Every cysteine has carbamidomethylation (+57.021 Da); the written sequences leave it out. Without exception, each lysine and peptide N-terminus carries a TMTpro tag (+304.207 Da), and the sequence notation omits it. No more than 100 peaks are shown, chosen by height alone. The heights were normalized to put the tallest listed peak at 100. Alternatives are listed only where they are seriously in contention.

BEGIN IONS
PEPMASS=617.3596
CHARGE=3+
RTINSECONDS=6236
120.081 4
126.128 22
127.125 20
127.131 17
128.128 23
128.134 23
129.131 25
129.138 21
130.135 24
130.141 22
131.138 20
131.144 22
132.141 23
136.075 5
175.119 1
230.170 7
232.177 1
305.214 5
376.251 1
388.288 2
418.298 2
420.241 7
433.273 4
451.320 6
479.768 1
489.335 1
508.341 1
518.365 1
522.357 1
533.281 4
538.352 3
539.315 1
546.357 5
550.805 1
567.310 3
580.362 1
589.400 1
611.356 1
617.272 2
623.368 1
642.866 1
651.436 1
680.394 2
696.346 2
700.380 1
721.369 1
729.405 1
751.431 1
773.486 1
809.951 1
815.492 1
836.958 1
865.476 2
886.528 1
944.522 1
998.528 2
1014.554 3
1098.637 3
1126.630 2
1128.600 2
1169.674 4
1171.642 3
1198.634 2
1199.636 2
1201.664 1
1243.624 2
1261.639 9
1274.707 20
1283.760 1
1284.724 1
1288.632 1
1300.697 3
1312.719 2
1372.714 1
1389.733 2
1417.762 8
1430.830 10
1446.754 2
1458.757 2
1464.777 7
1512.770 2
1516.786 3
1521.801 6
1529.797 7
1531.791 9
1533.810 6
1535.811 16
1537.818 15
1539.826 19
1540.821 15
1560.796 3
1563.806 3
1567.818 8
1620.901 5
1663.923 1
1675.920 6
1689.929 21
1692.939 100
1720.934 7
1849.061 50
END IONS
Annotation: none made
Candidate sequences: unidentified
Measured neutral mass: 1849.057 Da

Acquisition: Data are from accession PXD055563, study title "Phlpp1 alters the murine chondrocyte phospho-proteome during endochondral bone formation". Organism of origin: Mus musculus. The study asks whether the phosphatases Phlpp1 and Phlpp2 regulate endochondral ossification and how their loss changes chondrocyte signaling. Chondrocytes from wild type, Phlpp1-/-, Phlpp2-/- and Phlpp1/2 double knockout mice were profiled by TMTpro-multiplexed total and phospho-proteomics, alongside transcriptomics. Sample details: material: chondrocytes; extract: total protein (unenriched); fraction: 04. Enzyme used for proteolysis: trypsin. Acquisition was done on Orbitrap Fusion Lumos.